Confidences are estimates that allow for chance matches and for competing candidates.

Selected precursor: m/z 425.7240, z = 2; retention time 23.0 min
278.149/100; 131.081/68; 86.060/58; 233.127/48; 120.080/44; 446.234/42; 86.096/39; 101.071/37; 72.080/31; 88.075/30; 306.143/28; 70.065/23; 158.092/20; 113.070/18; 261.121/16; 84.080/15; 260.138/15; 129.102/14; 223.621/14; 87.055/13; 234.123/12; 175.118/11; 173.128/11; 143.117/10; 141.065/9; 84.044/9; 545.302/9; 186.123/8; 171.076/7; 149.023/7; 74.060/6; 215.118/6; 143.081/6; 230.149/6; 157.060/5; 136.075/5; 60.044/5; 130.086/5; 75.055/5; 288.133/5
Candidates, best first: {"(cam)-TFVPSSR": 0.30}
Observed mass: 849.433 Da
Identified fragments:
278.149/100 a2; 131.081/68 a1; 86.060/58 ?; 233.127/48 ?; 120.080/44 Imm-F; 446.234/42 y4; 86.096/39 ?; 101.071/37 ?; 72.080/31 Imm-V; 88.075/30 ?; 306.143/28 b2; 70.065/23 Imm-P; 158.092/20 y1-NH3; 113.070/18 ?; 261.121/16 ?; 84.080/15 ?; 260.138/15 ?; 129.102/14 ?; 223.621/14 y4^2; 87.055/13 ?; 234.123/12 ?; 175.118/11 y1; 173.128/11 ?; 143.117/10 ?; 141.065/9 ?; 84.044/9 ?; 545.302/9 y5; 186.123/8 ?; 171.076/7 ?; 149.023/7 ?; 74.060/6 Imm-T; 215.118/6 ?; 143.081/6 ?; 230.149/6 ?; 157.060/5 ?; 136.075/5 ?; 60.044/5 Imm-S; 130.086/5 ?; 75.055/5 ?; 288.133/5 b2-H2O

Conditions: For digestion, trypsin was used. The data were collected using HCD fragmentation.